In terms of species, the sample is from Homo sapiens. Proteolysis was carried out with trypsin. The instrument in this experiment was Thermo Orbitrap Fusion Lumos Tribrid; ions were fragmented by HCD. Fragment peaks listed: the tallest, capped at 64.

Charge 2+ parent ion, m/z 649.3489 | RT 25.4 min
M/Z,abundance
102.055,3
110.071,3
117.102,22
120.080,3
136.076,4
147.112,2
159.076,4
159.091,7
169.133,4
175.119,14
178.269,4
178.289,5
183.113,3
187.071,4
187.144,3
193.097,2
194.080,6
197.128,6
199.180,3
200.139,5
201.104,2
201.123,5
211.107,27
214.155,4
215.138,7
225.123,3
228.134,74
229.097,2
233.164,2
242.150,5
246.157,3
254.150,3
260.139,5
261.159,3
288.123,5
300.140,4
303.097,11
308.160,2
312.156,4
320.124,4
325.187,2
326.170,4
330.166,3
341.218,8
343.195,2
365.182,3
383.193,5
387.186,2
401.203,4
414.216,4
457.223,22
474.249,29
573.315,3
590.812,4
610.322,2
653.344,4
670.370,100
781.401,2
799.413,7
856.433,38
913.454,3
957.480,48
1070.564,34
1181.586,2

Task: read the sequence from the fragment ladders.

With m/z 649.3489 and charge 2+, the precursor has a neutral mass of 1296.683 Da.

From a start of water plus a proton (19.018), the y ions read from the C-terminal end:
y1 175.119: +156.101 = R
y2 246.157: +71.038 = A
y4 474.249: +228.092 = a gap that fits D + L/I, or E + V, or M + P, or N + N (order open)
y5 573.315: +99.066 = V
y6 670.370: +97.055 = P
y7 799.413: +129.043 = E
y8 856.433: +57.020 = G
y9 957.480: +101.047 = T
y10 1070.564: +113.084 = L/I
End of the y ladder to MH+: 227.13 = a gap that fits A + R, or L/I + N, or Q + V (order open)

From a start of one proton (1.007), the b ions read from the N-terminal end:
b2 228.134: +227.127 = a gap that fits A + R, or L/I + N, or Q + V (order open)
b3 341.218: +113.084 = L/I

From these steps alone: [gap 227.127]LTGEPV[gap 228.092]AR. Leu and Ile weigh the same, so both are written L.

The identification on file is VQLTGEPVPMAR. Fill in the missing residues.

227.127: VQ, 227.127 by calculation
228.092: PM, 228.093 by calculation
Calculated mass 1296.686 Da; observed 1296.683 Da.

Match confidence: 0.99
Labelled peaks:
102.055 E immonium
159.076 int(TG)
169.133 int(PV-CO)
175.119 y1
187.071 int(GE)
187.144 int(LT-CO)
197.128 int(PV)
200.139 a2
211.107 b2-NH3
214.155 int(QL-CO)
215.138 int(LT)
228.134 b2
242.150 int(QL)
246.157 y2
300.140 int(PMA)
308.160 int(EPV-H2O)
325.187 int(QLT-H2O)
326.170 int(EPV)
341.218 b3
343.195 int(QLT)
383.193 int(GEPV)
401.203 int(LTGE)
457.223 y4-NH3
474.249 y4
573.315 y5
590.812 y11-H2O++
610.322 b6-H2O
653.344 y6-NH3
670.370 y6
781.401 y7-H2O
799.413 y7
856.433 y8
957.480 y9
1070.564 y10
1181.586 y11-NH3